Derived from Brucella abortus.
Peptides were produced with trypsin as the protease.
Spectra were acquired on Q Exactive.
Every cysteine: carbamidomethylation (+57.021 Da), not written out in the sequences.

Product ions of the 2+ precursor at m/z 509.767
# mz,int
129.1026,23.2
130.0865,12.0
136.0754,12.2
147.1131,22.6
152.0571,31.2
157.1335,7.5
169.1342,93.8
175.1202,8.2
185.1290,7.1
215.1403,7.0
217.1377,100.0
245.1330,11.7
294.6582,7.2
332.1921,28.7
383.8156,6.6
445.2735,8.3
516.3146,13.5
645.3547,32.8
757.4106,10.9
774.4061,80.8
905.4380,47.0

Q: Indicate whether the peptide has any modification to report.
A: No reportable modification.

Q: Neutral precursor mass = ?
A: Take the m/z, subtract 1.00728, multiply what remains by 2, and you get 1017.519 Da.

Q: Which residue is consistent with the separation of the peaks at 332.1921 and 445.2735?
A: It works out to 113.0814, which fits leucine or isoleucine (L/I) (residue mass 113.0841).

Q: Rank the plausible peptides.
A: {"IMEEALNAK": "confident, 99%"}

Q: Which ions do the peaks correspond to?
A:
147.11  y1
332.19  y3
445.27  y4
516.31  y5
645.35  y6
774.41  y7
905.44  y8
245.13  b2
129.10  y1-H2O
130.09  y1-NH3
217.14  a2
157.13  int AL-CO
185.13  int AL

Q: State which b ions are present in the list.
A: b2.

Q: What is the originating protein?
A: Uncharacterized protein (BruAb1_0749, Q57E12), residues 47 to 55.

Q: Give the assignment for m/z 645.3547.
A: You are looking at y6 at m/z 645.3547, which corresponds to the last 6 residues (EALNAK), charge 1+.